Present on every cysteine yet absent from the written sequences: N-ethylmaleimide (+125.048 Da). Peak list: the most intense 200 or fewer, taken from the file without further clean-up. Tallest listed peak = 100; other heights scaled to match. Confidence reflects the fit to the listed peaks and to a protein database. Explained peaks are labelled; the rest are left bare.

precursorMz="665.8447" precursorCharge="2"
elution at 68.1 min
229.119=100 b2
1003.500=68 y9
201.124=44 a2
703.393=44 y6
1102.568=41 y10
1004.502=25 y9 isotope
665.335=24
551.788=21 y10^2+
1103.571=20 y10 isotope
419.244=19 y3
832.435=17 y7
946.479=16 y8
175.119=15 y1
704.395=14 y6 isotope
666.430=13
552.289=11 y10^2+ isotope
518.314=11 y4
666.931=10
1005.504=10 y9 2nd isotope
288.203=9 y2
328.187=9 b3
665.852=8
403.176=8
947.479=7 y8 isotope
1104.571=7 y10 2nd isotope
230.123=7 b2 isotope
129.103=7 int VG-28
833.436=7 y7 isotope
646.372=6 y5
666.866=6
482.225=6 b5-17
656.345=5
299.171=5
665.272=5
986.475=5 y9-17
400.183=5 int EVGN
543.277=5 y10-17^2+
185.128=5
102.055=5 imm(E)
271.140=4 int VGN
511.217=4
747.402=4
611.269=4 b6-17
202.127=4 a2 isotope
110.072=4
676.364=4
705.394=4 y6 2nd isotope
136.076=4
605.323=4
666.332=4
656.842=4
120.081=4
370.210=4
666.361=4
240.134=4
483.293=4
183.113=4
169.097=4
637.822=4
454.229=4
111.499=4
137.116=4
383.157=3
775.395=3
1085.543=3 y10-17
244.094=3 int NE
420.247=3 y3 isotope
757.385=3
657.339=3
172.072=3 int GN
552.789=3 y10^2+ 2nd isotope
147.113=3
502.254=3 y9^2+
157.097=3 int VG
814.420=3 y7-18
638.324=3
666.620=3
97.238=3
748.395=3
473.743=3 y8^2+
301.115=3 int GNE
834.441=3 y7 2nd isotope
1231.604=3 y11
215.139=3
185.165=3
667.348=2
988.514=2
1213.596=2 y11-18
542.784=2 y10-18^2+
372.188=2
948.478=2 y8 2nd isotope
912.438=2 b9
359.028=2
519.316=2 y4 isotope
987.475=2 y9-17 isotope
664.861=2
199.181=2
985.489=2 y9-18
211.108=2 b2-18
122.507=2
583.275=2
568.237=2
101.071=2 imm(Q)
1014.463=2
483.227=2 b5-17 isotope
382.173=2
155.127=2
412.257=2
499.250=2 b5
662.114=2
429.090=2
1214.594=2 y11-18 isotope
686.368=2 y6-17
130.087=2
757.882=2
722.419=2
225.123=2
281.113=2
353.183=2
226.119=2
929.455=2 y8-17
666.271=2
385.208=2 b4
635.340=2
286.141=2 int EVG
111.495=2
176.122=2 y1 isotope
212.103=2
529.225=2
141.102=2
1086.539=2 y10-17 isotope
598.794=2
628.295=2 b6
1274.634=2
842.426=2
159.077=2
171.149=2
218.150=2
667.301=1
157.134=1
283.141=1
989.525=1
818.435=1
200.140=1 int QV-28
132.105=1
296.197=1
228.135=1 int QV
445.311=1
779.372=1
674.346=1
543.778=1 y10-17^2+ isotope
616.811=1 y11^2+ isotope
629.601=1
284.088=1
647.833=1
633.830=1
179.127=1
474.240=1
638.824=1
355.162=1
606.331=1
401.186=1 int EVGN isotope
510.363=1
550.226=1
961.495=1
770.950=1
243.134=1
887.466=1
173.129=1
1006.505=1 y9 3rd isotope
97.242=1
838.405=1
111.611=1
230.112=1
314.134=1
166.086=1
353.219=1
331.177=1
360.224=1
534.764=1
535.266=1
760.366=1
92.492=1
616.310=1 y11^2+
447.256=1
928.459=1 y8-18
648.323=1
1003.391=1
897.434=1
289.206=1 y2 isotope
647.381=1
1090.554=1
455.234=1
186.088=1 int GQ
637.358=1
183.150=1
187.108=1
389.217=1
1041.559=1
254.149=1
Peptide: VEVGNEGQVMLR
Est. probability: 99%
Not ruled out: nothing close
Modified residues: none; Formula: C55H95N17O19S; Monoisotopic mass: 1329.6711 Da; Precursor error: +2.8 ppm; Explained intensity: 67%; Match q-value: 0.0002; Residues the ladder does not order: none

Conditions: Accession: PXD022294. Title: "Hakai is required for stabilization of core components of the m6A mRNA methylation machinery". Organism: Drosophila melanogaster. Sample details: strain: S2R+; material: cells; silac mix: Hakai knockdown (heavy) vs lacZ control knockdown (light), forward. Protein cleavage by trypsin. Data were collected with HCD fragmentation on Q Exactive Plus.